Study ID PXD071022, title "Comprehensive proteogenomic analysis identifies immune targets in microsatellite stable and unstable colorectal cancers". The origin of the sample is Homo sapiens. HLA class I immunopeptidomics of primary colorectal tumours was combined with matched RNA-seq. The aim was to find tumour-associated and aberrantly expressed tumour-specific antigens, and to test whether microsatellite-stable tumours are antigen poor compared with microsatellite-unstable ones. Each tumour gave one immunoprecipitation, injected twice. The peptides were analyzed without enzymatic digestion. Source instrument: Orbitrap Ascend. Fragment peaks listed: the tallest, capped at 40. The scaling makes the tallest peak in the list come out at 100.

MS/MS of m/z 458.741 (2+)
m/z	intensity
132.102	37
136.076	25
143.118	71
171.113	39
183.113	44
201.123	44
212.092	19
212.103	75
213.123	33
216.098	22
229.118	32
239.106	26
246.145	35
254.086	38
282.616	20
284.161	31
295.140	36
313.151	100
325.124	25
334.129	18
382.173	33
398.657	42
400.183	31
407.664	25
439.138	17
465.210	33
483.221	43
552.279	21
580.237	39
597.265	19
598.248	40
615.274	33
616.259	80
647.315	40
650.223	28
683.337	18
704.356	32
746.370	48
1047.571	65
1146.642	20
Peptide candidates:
1. VAPNTSTNL [good]
Matched intensity: 19%
Backbone bonds with an ion: 3 of 8
Protein: Homeodomain-interacting protein kinase 1 (HIPK1, Q86Z02)
Protein positions: 563-571
Species: Homo sapiens
Order not fixed by the main ion series: V1-A2, P3-T7
Fragment annotation:
| m/z | ion |
|---|---|
| 143.118 | a2 |
| 746.370 | y7 |
| 171.113 | b2 |
| 132.102 | y1 |
| 246.145 | y2 |
| 229.118 | y2-NH3 |
| 552.279 | b6-H2O |